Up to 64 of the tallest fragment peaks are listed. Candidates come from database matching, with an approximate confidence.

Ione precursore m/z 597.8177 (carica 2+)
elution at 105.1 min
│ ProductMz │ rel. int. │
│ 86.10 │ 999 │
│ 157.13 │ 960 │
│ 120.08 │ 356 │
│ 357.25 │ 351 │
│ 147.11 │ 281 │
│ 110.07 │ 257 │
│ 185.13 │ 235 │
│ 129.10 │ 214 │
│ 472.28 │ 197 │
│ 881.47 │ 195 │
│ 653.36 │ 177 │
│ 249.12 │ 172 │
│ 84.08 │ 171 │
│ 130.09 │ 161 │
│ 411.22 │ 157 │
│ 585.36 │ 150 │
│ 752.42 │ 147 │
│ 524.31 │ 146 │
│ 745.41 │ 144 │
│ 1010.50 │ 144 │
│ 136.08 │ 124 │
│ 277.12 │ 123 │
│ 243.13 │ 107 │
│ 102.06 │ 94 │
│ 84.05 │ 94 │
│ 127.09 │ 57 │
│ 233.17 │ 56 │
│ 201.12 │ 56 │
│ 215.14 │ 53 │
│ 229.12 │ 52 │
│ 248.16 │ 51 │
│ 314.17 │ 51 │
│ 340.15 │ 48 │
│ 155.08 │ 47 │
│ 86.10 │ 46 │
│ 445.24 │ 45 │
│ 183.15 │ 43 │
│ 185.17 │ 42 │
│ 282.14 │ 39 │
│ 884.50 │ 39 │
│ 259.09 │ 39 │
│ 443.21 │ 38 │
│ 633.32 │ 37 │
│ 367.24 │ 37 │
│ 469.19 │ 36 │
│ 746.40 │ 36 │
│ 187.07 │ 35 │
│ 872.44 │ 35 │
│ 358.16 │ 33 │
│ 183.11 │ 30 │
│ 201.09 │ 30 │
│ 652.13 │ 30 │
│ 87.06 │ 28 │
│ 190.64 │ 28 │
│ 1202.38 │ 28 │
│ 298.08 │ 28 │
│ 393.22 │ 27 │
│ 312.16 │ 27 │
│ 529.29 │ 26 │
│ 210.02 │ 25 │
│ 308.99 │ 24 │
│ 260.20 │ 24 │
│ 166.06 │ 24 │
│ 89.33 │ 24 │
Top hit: ALEEVEIYTK (99%)
Chemical formula: C54H87N11O19
Precursor error: +2.4 ppm
Intensity explained: 63%
Backbone bonds with an ion: 8 of 9
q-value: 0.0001
Precursor neutral mass: 1193.621 Da
Peak identities:
m/z 86.10: imm. L/I
m/z 157.13: a2
m/z 147.11: y1
m/z 185.13: b2
m/z 129.10: y1-H2O
m/z 881.47: y7
m/z 653.36: y5
m/z 84.08: imm. K-NH3
m/z 130.09: y1-NH3
m/z 411.22: y3
m/z 752.42: y6
m/z 524.31: y4
m/z 1010.50: y8
m/z 136.08: imm. Y
m/z 243.13: int(LE)
m/z 102.06: imm. E
m/z 84.05: imm. E-H2O
m/z 201.12: int(EV-CO)
m/z 215.14: int(LE-CO)
m/z 229.12: int(EV)
m/z 248.16: y2
m/z 314.17: b3
m/z 340.15: int(EEV-H2O)
m/z 259.09: int(EE)
m/z 443.21: b4
m/z 358.16: int(EEV)

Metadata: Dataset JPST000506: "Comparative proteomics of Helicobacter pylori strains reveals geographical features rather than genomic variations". Sample details: organism: Helicobacter pylori. The protease used was trypsin.